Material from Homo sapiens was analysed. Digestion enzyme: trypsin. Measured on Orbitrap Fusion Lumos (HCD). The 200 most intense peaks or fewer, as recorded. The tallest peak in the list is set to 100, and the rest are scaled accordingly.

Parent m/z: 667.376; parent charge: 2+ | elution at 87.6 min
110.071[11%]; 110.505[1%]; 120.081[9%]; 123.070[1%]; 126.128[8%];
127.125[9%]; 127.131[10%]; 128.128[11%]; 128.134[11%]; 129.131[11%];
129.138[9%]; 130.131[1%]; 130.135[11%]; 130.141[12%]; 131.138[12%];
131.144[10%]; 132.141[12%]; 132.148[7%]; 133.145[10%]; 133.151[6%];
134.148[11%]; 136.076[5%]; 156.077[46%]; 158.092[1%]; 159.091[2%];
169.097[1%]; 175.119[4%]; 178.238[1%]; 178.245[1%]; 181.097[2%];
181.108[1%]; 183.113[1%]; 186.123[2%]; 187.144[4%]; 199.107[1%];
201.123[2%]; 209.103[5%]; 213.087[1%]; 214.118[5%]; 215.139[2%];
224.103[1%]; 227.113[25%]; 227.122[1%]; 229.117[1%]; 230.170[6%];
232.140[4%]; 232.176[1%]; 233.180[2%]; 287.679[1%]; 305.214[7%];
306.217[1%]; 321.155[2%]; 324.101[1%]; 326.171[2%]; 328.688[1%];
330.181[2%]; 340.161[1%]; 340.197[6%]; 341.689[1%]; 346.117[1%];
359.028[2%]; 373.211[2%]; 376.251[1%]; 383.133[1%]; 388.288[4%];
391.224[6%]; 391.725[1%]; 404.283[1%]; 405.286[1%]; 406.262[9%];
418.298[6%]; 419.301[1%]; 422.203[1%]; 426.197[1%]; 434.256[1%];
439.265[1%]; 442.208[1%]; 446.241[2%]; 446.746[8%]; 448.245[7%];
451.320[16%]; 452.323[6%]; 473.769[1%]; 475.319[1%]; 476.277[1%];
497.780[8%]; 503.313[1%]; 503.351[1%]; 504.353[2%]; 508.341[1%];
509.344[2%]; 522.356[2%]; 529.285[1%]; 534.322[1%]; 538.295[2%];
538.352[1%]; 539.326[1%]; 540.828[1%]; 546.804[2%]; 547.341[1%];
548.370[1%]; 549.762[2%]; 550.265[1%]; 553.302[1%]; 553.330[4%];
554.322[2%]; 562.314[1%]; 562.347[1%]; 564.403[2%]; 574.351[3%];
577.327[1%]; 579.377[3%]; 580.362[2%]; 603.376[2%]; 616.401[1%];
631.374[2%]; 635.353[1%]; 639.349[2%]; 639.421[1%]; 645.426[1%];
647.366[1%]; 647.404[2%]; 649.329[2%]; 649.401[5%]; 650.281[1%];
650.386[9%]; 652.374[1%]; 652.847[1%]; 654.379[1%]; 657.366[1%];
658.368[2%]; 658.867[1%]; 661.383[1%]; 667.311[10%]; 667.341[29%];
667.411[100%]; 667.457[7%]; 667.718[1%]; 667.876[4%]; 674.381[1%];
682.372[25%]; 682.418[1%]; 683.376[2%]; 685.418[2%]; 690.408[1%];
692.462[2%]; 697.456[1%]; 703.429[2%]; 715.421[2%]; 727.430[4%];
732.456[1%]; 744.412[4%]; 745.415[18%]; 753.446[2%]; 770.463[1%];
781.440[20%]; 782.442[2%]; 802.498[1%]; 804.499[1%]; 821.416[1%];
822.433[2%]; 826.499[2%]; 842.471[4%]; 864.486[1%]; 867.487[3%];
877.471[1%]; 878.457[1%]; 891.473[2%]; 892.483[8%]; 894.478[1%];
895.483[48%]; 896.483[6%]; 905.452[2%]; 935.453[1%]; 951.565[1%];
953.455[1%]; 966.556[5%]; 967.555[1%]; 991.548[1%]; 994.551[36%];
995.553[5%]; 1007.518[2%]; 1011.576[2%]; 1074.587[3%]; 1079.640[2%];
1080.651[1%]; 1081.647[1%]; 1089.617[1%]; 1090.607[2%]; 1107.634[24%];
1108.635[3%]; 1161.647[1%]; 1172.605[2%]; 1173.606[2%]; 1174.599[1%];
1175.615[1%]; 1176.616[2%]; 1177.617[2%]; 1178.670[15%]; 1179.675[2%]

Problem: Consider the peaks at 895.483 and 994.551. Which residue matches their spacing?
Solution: Between the peaks lies a gap of 99.068, matching valine (V), for which the residue mass is 99.068.

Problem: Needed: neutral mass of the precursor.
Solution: The expression (m/z − 1.00728) × 2 evaluates to 1332.737 Da.

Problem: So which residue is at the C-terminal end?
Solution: Histidine (H).

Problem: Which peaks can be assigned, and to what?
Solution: 110.071: Imm-H | 120.081: Imm-F | 126.128: tag reporter | 127.125: tag reporter | 127.131: tag reporter | 128.128: tag reporter | 128.134: tag reporter | 129.131: tag reporter | 129.138: tag reporter | 130.131: tag reporter | 130.135: tag reporter | 130.141: tag reporter | 131.138: tag reporter | 131.144: tag reporter | 132.141: tag reporter | 132.148: tag reporter | 133.145: tag reporter | 133.151: tag reporter | 134.148: tag reporter | 156.077: y1 | 186.123: VN-CO internal | 201.123: EV-CO internal | 209.103: y2-H2O | 214.118: VN internal | 227.113: y2 | 229.117: EV internal | 305.214: whole tag | 306.217: whole tag 13C | 340.197: y3 | 406.262: b1 | 439.265: y4 | 553.330: b2 | 635.353: y6-NH3 | 652.374: y6 | 654.379: a3 | 658.368: precursor-H2O 2+ | 658.867: precursor-H2O 2+ 13C | 682.372: b3 | 683.376: b3 13C | 753.446: a4 | 781.440: b4 | 782.442: b4 13C | 867.487: a5 | 877.471: b5-H2O | 878.457: b5-NH3 | 895.483: b5 | 896.483: b5 13C | 966.556: a6 | 967.555: a6 13C | 994.551: b6 | 995.553: b6 13C | 1079.640: a7 | 1080.651: a7 13C | 1081.647: a7 13C2 | 1089.617: b7-H2O | 1090.607: b7-NH3 | 1107.634: b7 | 1108.635: b7 13C | 1161.647: b8-NH3 | 1178.670: b8 | 1179.675: b8 13C

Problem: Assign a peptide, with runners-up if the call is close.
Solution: (+304.21)-TFEVNVLAH
Confidence: confident, 99%

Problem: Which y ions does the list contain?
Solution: y1, y2, y3, y4 and y6.